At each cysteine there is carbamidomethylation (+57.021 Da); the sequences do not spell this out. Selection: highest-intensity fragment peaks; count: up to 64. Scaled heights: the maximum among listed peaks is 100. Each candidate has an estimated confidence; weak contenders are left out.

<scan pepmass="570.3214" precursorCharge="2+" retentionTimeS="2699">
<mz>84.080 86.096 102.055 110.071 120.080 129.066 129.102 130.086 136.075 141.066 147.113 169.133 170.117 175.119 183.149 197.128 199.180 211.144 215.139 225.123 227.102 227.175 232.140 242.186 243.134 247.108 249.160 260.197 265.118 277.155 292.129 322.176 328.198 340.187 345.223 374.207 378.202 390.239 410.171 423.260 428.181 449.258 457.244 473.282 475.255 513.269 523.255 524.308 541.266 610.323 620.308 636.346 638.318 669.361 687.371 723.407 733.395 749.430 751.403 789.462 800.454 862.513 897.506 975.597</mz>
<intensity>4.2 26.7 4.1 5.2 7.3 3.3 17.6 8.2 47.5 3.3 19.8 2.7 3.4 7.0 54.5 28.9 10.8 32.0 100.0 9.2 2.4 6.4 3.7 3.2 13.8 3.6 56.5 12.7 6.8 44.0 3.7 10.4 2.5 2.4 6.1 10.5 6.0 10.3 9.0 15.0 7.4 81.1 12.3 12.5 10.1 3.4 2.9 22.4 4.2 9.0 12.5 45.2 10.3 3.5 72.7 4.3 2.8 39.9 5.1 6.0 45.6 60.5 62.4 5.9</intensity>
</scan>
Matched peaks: 215.139 (a2), 449.258 (y7++), 687.371 (y5), 897.506 (y7), 249.160 (int LY-CO), 183.149 (int LP-CO), 136.075 (imm(Y)), 800.454 (y6), 277.155 (int LY), 211.144 (int LP), 86.096 (imm(L/I)), 524.308 (y4), 147.113 (y1), 129.102 (y1-H2O), 423.260 (y3), 243.134 (b2), 260.197 (y2), 374.207 (int PLY), 322.176 (b3-H2O), 638.318 (int PLYTY), 475.255 (int PLYT), 225.123 (b2-H2O), 410.171 (int YTY-H2O), 130.086 (y1-NH3), 428.181 (int YTY), 265.118 (int YT), 378.202 (int LYT), 751.403 (int PLYTYL), 84.080 (imm(K-NH3)), 541.266 (int LYTY), 102.055 (a1), 247.108 (int YT-H2O), 669.361 (y5-H2O), 242.186 (y2-H2O), 340.187 (b3)
Best candidate: ELPLYTYLK
How sure: 99%
Molecular formula: C56H86N10O15; Calculated monoisotopic mass: 1138.6274 Da; Explained intensity: 72%; Measured neutral mass: 1138.628 Da; Order taken from the database: E1-L2

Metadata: The analysed material came from Prevotella intermedia ATCC 25611 = DSM 20706. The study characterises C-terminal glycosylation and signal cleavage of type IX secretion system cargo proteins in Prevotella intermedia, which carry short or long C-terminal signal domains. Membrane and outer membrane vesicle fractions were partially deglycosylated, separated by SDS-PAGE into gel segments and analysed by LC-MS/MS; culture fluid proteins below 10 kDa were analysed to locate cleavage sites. The digesting enzyme was trypsin. Instrument = Orbitrap Fusion Lumos.